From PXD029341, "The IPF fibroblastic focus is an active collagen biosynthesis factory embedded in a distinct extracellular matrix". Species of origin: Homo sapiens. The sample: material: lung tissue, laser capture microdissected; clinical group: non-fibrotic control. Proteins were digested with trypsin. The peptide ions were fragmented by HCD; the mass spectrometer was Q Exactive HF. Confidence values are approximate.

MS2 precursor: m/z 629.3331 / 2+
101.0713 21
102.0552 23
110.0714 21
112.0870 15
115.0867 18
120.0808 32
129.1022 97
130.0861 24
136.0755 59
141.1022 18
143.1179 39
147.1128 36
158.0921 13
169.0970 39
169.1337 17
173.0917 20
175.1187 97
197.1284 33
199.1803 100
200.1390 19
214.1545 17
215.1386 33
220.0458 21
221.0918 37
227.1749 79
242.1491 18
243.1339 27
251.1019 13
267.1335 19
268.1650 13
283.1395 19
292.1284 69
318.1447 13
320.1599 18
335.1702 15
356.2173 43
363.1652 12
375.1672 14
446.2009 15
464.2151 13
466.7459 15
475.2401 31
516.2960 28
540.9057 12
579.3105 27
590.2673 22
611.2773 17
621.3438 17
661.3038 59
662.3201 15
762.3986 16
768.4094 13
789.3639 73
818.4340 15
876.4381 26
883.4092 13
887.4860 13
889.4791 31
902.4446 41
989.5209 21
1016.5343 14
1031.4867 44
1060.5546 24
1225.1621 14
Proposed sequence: LLEIQADYHR
Confidence: 99%
Mods: none
Theoretical neutral mass: 1256.6513 Da
Explained intensity: 40%
Backbone bonds with an ion: 7 of 9
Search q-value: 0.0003
Labelled peaks: immonium Q at 101.0713, immonium E at 102.0552, immonium H at 110.0714, immonium R-NH3 at 112.0870, immonium Y at 136.0755, y1-NH3 at 158.0921, y1 at 175.1187, a2 at 199.1803, b2 at 227.1749, b3 at 356.2173, y3 at 475.2401, y4 at 590.2673, y5 at 661.3038, y6 at 789.3639, y7 at 902.4446, y8 at 1031.4867